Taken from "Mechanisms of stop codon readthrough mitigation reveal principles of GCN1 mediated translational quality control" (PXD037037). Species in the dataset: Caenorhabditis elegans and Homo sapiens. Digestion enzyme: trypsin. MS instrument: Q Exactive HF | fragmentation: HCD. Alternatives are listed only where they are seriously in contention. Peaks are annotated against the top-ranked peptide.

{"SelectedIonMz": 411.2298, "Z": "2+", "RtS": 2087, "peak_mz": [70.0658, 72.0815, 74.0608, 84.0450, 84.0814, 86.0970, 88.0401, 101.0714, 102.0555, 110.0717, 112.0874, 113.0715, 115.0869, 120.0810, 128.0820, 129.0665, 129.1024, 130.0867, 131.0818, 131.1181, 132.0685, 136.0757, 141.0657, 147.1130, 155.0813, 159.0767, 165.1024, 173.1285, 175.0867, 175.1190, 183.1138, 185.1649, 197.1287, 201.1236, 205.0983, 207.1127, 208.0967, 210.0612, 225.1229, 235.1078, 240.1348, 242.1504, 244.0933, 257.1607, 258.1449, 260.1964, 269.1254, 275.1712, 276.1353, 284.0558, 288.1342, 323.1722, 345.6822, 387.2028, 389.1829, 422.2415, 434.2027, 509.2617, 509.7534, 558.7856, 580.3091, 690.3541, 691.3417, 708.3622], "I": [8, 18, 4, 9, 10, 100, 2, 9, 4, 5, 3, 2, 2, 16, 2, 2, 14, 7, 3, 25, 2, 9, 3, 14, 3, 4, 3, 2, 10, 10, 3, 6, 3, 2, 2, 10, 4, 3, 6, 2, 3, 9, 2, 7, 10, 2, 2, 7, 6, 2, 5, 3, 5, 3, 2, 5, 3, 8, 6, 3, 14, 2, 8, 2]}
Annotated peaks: 86.10 -> imm. L/I; 120.08 -> imm. F; 129.10 -> y1-H2O; 580.31 -> y5; 147.11 -> y1; 84.08 -> imm. K-NH3; 207.11 -> int. SF-CO; 258.14 -> y2-NH3; 101.07 -> imm. Q; 242.15 -> b2; 84.05 -> imm. Q-NH3; 691.34 -> y6-NH3; 130.09 -> y1-NH3; 275.17 -> y2; 257.16 -> y2-H2O; 276.14 -> int. FQ; 225.12 -> b2-NH3; 345.68 -> y6-H2O++; 422.24 -> y3; 159.08 -> int. AS; 131.08 -> int. AS-CO; 141.07 -> int. AS-H2O; 434.20 -> int. QASF; 708.36 -> y6; 690.35 -> y6-H2O; 235.11 -> int. SF
Ranking:
1. LQASFQK, 0.99
Calculated monoisotopic mass: 820.4443 Da
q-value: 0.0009
Observed mass: 820.445 Da
Residues the ladder does not order: A3-S4